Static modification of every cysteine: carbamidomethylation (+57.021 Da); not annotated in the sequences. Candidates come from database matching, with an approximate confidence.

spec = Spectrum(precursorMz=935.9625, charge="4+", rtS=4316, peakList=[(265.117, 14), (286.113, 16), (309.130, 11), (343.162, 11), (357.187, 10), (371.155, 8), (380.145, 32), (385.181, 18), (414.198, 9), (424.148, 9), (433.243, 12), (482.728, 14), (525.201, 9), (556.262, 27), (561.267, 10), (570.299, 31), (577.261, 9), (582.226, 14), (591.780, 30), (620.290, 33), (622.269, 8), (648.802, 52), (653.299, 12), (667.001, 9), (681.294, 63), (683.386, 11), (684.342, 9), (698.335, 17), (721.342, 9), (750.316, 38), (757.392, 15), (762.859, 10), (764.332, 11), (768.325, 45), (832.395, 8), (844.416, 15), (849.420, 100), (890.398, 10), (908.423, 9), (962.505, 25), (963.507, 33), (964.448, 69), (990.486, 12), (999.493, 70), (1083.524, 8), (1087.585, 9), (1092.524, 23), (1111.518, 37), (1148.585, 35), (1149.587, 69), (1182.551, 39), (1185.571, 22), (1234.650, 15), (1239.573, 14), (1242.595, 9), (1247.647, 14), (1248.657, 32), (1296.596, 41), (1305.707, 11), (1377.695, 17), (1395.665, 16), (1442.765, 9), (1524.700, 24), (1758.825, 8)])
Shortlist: {"NGNVVDYQTGPIIWGEPGTN(+0.98)GQHAFYQLIHQGTK": "more likely than not"}
Interpreted peaks: y4 at 433.24 | y5 +H at 570.30 | y6 +I at 683.39 | y9 +YQL at 1087.59 | y10 +F at 1234.65 | y11 +A at 1305.71 | y12 +H at 1442.77 | y18 2+ at 999.49 | y20 2+ +GE at 1092.52 | y21 2+ +W at 1185.57 | b3 +NGN at 286.11 | b4 +V at 385.18 | b8 at 890.40 | y18-H2O 2+ at 990.49 | y20-H2O 2+ at 1083.52 | a4 at 357.19

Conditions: The sample comes from Escherichia coli. Digestion: trypsin. The instrument was Q Exactive, and the fragmentation method was HCD.